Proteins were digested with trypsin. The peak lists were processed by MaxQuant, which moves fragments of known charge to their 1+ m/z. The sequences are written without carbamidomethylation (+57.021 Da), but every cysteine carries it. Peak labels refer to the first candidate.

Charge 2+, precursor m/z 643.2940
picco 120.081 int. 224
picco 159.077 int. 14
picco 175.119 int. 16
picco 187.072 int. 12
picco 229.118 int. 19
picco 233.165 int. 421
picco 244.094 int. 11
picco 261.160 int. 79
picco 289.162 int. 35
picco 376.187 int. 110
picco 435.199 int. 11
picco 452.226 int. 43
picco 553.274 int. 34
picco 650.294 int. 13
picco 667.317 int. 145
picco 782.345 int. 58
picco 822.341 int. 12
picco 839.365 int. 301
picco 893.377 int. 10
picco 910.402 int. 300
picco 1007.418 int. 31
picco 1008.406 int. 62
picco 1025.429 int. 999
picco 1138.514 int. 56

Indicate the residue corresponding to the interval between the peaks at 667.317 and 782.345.
The interval measures 115.028 and matches aspartate (D), residue mass 115.027.

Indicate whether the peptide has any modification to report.
Modifications to report: none.

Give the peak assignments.
175.119 -> y1 +R | 289.162 -> y3 +GG | 452.226 -> y4 +Y | 553.274 -> y5 +T | 667.317 -> y6 +N | 782.345 -> y7 +D | 839.365 -> y8 +G | 910.402 -> y9 +A | 1025.429 -> y10 +D | 1138.514 -> y11 +I | 261.160 -> b2 +FI | 376.187 -> b3 +D | 435.199 -> y4-NH3 | 650.294 -> y6-NH3 | 822.341 -> y8-NH3 | 893.377 -> y9-NH3 | 1007.418 -> y10-H2O | 1008.406 -> y10-NH3 | 233.165 -> a2 | 159.077 -> int. DA-CO | 187.072 -> int. DA | 229.118 -> int. ID | 244.094 -> int. DAG | 120.081 -> immonium F

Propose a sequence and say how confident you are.
1. FIDAGDNTYGGR [0.99]

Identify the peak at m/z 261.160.
m/z 261.160 = b2; the first 2 residues (FI), charge 1+.

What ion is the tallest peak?
That's y10 at m/z 1025.429, in other words the last 10 residues (DAGDNTYGGR), charge 1+.

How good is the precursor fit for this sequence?
With a calculated m/z of 643.2940, the error comes to 0.0 ppm.

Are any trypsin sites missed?
No.